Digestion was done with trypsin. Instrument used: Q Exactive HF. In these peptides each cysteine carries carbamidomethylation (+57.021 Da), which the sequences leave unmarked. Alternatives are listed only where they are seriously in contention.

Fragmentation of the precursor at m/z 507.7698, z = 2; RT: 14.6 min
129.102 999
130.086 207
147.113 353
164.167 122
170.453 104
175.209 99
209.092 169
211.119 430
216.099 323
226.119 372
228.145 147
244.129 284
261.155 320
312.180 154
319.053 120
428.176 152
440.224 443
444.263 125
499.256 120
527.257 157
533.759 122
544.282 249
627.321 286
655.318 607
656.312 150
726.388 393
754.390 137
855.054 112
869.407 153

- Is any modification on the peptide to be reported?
  The answer is no.

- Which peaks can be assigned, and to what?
  129.102 -> y1-H2O, 655.318 -> b6, 440.224 -> b4, 211.119 -> b2-NH3, 726.388 -> a7, 147.113 -> y1, 216.099 -> internal SQ, 261.155 -> y2, 627.321 -> a6, 244.129 -> y2-NH3, 130.086 -> y1-NH3, 527.257 -> b5, 428.176 -> internal PDSQ, 228.145 -> b2, 754.390 -> b7, 499.256 -> precursor-NH3++

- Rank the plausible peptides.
  ARPDSQVNK
Certainty: 99%

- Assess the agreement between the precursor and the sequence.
  Against the calculated m/z of 507.7700, the error is -0.4 ppm.

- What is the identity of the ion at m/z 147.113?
  Assignment for m/z 147.113: y1, i.e. the last residue (K), charge 1+.